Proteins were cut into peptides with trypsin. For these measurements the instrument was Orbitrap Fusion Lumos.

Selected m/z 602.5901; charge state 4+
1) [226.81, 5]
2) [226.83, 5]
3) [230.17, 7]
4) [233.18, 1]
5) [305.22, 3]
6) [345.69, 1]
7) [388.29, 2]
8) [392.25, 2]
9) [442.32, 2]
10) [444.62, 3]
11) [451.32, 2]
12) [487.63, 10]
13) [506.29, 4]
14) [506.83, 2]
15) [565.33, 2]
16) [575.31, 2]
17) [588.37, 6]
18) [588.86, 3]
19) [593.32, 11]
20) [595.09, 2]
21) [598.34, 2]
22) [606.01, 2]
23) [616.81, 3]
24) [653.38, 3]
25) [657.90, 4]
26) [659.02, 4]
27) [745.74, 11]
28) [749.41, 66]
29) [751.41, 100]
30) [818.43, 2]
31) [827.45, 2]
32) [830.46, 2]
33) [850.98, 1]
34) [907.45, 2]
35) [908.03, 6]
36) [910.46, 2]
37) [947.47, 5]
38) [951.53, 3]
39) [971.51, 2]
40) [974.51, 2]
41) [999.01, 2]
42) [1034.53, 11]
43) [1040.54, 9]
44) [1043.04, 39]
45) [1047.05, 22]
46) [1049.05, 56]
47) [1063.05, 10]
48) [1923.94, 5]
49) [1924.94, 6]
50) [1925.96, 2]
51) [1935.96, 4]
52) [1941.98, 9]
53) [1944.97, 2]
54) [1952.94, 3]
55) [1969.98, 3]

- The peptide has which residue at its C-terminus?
  K (lysine).

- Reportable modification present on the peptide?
  Yes, the following: a TMTpro tag on the N-terminus, a TMTpro tag on K11 and a TMTpro tag on K12.

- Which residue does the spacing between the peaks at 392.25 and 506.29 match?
  The peaks are 114.04 apart, matching asparagine (N) with residue mass 114.04.

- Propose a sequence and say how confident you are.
  [TMTpro]-SNSPQEERYEK[TMTpro]K[TMTpro], confident

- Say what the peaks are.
  y1 = 451.32; y2(2+) = 442.32; y3(2+) = 506.83; y4(2+) = 588.37; y5(3+) = 444.62; y6(3+) = 487.63; y9(2+) = 908.03; y10(2+) = 951.53; b1 = 392.25; b2 = 506.29; b3 = 593.32; b5 = 818.43; b6 = 947.47; b8(2+) = 616.81; y5-NH3(2+) = 657.90; y8-NH3(2+) = 850.98; b3-H2O = 575.31; a3 = 565.33; precursor-NH3(4+) = 598.34; whole tag = 305.22